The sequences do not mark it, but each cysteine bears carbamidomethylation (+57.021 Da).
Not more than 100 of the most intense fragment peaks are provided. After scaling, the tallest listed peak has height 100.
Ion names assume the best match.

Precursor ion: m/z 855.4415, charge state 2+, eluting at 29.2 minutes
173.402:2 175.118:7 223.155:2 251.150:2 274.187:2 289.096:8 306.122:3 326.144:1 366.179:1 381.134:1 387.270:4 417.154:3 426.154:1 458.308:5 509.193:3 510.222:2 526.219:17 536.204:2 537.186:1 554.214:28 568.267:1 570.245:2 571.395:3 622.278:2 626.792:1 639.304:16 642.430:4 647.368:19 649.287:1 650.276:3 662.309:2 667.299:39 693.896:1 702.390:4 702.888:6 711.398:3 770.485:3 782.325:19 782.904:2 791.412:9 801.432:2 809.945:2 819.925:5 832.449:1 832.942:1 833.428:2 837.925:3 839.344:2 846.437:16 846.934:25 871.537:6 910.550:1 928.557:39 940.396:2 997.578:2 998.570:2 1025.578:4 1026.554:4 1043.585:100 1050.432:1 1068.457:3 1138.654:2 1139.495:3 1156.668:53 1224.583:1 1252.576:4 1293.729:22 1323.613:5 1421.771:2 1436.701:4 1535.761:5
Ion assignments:
y1: 175.118
internal HL-CO: 223.155
internal HL: 251.150
y2: 274.187
b3: 289.096
internal HLN(deam): 366.179
y3: 387.270
b4: 417.154
internal CQH: 426.154
y4: 458.308
b10-NH3 2+: 526.219
b5-H2O: 536.204
b5-NH3: 537.186
b5: 554.214
b11 2+: 570.245
y5: 571.395
b12 2+: 626.792
a6: 639.304
y6: 642.430
y12 2+: 647.368
b6-H2O: 649.287
b6-NH3: 650.276
b13 2+: 662.309
b6: 667.299
y13-H2O 2+: 702.390
y13-NH3 2+: 702.888
y13 2+: 711.398
y7: 770.485
b7: 782.325
y14-NH3 2+: 782.904
y14 2+: 791.412
y15 2+: 819.925
b8: 839.344
precursor-H2O 2+: 846.437
precursor-NH3 2+: 846.934
y8: 871.537
y9-H2O: 910.550
y9: 928.557
b9: 940.396
y10-H2O: 1025.578
y10-NH3: 1026.554
y10: 1043.585
b10-H2O: 1050.432
b10: 1068.457
y11-H2O: 1138.654
b11: 1139.495
y11: 1156.668
a12: 1224.583
b12: 1252.576
y12: 1293.729
b13: 1323.613
y13: 1421.771
b14: 1436.701
b15: 1535.761
Best candidate: AGCQHLN(deam)GTQALALVR
Match probability: 0.99
Formula: C71H120N24O23S; Calculated mass: 1708.8679 Da; Share of listed intensity explained: 94%; Bonds covered: 15 of 15; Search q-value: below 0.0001; Protein: Putative transcriptional regulator YvhJ (yvhJ, A0A0D8FXJ1); Residues: 218-233

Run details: Species sampled: Ferrimicrobium acidiphilum DSM 19497. Recorded for this sample: strain: DSM 19497; material: cells. Proteolytic enzyme: trypsin. Recorded with HCD fragmentation (instrument: Orbitrap Fusion).